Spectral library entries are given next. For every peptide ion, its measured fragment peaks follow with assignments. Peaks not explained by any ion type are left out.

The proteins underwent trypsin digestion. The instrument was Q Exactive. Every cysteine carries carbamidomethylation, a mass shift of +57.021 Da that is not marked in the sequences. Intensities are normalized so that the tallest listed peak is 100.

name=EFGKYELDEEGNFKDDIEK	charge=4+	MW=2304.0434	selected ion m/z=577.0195
|| m/z || relative abundance (%) || annotation ||
|| 102.056 || 40 || a(1) ||
|| 120.081 || 72 || imm(F) ||
|| 129.102 || 100 || y(1)-18 ||
|| 130.086 || 27 || y(1)-17 ||
|| 136.076 || 45 || imm(Y) ||
|| 147.113 || 39 || y(1) ||
|| 186.124 || 36 || internal GK ||
|| 201.124 || 6 || internal LD-28 ||
|| 217.082 || 25 || internal DE-28 ||
|| 229.118 || 4 || internal LD ||
|| 245.076 || 8 || internal DE ||
|| 249.124 || 14 || a(2) ||
|| 258.145 || 16 || y(2)-18 ||
|| 265.119 || 10 || internal YE-28 ||
|| 276.156 || 11 || y(2) ||
|| 293.114 || 14 || internal YE ||
|| 301.117 || 3 || internal EGN ||
|| 389.241 || 10 || y(3) ||
|| 478.229 || 5 || internal GKYE ||
|| 504.265 || 5 || y(4) ||
|| 589.279 || 24 || y(10)-17^2+ ||
|| 597.785 || 5 || y(10)^2+ ||
|| 601.280 || 5 || b(15)^3+ ||
|| 607.285 || 19 || b(5)-18 ||
|| 619.297 || 20 || y(5) ||
|| 719.814 || 11 || y(12)^2+ ||
|| 736.331 || 28 || b(6)-18 ||
|| 747.384 || 13 || y(6) ||
|| 894.450 || 5 || y(7) ||
|| 1065.520 || 6 || y(9) ||
Match confidence: 0.99

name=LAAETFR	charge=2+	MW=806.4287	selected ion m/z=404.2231
|| m/z || relative abundance (%) || annotation ||
|| 102.056 || 7 || imm(E) ||
|| 112.088 || 7 || imm(R-17) ||
|| 120.081 || 23 || imm(F) ||
|| 157.134 || 43 || a(2) ||
|| 158.093 || 19 || y(1)-17 ||
|| 175.120 || 100 || y(1) ||
|| 185.129 || 18 || b(2) ||
|| 305.162 || 11 || y(2)-17 ||
|| 322.189 || 10 || y(2) ||
|| 423.237 || 12 || y(3) ||
|| 552.279 || 9 || y(4) ||
|| 623.316 || 31 || y(5) ||
|| 694.354 || 27 || y(6) ||
Match confidence: 0.99

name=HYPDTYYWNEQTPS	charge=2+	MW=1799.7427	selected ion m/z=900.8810
|| m/z || relative abundance (%) || annotation ||
|| 101.071 || 3 || imm(Q) ||
|| 110.072 || 27 || imm(H) ||
|| 136.076 || 18 || imm(Y) ||
|| 159.092 || 17 || imm(W) ||
|| 171.112 || 4 || internal TP-28 ||
|| 185.092 || 6 || y(2)-18 ||
|| 199.108 || 4 || internal TP ||
|| 203.103 || 100 || y(2) ||
|| 212.103 || 5 || internal QT-18 ||
|| 213.088 || 9 || internal PD ||
|| 226.082 || 2 || internal NE-18 ||
|| 230.112 || 2 || internal QT ||
|| 240.099 || 5 || internal EQ-18 ||
|| 244.092 || 6 || internal NE ||
|| 258.110 || 1 || internal EQ ||
|| 273.135 || 36 || a(2) ||
|| 286.140 || 7 || y(3)-18 ||
|| 296.124 || 7 || internal PDT-18 ||
|| 301.130 || 47 || b(2) ||
|| 304.151 || 11 || y(3) ||
|| 314.134 || 9 || internal PDT ||
|| 430.174 || 2 || internal WNE ||
|| 464.192 || 3 || internal YWN ||
|| 477.199 || 8 || internal YPDT ||
|| 513.207 || 2 || b(4) ||
|| 596.247 || 3 || b(5)-18 ||
|| 614.259 || 3 || b(5) ||
|| 640.264 || 8 || internal PDTYY ||
|| 749.330 || 2 || a(6) ||
|| 759.310 || 3 || b(6)-18 ||
|| 777.318 || 13 || b(6) ||
|| 912.385 || 3 || a(7) ||
|| 940.378 || 21 || b(7) ||
|| 1126.450 || 3 || b(8) ||
Match confidence: 0.99

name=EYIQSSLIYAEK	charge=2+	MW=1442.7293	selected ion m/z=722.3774
|| m/z || relative abundance (%) || annotation ||
|| 101.071 || 9 || imm(Q) ||
|| 102.055 || 9 || a(1) ||
|| 129.103 || 13 || y(1)-18 ||
|| 130.086 || 9 || y(1)-17 ||
|| 136.076 || 100 || imm(Y) ||
|| 147.113 || 11 || y(1) ||
|| 258.144 || 8 || y(2)-18 ||
|| 265.118 || 63 || a(2) ||
|| 275.103 || 11 || b(2)-18 ||
|| 293.113 || 26 || b(2) ||
|| 347.191 || 12 || y(3) ||
|| 401.237 || 4 || internal SSLI ||
|| 510.258 || 29 || y(4) ||
|| 623.336 || 4 || y(5) ||
|| 823.447 || 6 || y(7) ||
|| 910.479 || 14 || y(8) ||
|| 1021.516 || 5 || y(9)-17 ||
|| 1038.546 || 5 || y(9) ||
Match confidence: 0.90